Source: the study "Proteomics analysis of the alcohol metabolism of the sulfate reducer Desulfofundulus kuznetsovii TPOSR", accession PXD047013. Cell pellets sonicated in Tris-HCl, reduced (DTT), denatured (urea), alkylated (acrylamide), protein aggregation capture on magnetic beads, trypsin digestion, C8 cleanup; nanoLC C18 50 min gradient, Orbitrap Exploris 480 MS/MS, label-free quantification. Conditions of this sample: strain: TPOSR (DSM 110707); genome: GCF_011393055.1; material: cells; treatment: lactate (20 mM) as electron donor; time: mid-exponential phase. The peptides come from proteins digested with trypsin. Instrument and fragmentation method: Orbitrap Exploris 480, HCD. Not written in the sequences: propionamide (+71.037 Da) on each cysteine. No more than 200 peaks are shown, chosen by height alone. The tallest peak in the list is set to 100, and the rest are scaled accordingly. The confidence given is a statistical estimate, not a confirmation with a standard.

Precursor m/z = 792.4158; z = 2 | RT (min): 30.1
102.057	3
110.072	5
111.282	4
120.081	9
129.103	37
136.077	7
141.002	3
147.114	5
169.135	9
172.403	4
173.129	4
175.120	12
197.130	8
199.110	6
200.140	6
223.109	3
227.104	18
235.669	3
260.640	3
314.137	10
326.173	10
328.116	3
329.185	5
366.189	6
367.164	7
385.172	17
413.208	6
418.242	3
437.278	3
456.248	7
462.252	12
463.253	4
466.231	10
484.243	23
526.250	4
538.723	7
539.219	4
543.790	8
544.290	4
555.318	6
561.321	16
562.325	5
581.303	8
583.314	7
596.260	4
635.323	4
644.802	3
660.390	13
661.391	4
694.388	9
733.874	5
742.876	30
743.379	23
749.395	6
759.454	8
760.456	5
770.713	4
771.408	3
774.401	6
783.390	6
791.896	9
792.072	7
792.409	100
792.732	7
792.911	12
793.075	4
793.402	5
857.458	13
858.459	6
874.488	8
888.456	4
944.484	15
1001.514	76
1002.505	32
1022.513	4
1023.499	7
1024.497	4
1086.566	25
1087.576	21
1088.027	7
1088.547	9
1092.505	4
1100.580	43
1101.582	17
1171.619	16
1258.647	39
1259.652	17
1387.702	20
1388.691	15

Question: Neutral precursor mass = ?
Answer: That works out to 1582.817 Da: (m/z − 1.00728) × 2.

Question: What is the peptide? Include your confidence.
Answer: VPESAVGSYLYTAAR (fairly high, 90%)

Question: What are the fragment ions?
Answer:
| m/z | ion |
|---|---|
| 102.057 | immonium E |
| 136.077 | immonium Y |
| 169.135 | a2 |
| 175.120 | y1 |
| 197.130 | b2 |
| 199.110 | int PE-CO |
| 227.104 | int PE |
| 314.137 | int PES |
| 326.173 | b3 |
| 385.172 | int PESA |
| 413.208 | b4 |
| 418.242 | y4 |
| 456.248 | a5 |
| 466.231 | b5-H2O |
| 484.243 | b5 |
| 555.318 | a6 |
| 581.303 | y5 |
| 583.314 | b6 |
| 694.388 | y6 |
| 733.874 | y14-H2O²⁺ |
| 742.876 | y14²⁺ |
| 743.379 | y14²⁺ 13C |
| 792.409 | precursor²⁺ |
| 792.911 | precursor²⁺ 13C |
| 857.458 | y7 |
| 858.459 | y7 13C |
| 944.484 | y8 |
| 1001.514 | y9 |
| 1100.580 | y10 |
| 1101.582 | y10 13C |
| 1171.619 | y11 |
| 1258.647 | y12 |
| 1259.652 | y12 13C |
| 1387.702 | y13 |

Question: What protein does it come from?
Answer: DUF4007 domain-containing protein (SAMN02745219_01081, A0A1M6E0V2, Desulfofundulus thermosubterraneus), residues 255 to 269.

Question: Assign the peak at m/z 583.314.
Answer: The ion at m/z 583.314 is b6, corresponding to the first 6 residues (VPESAV), charge 1+.

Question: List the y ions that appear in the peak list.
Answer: y1, y4, y5, y6, y7, y8, y9, y10, y11, y12, y13 and y14.

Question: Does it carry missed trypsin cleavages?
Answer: Missed sites: 0.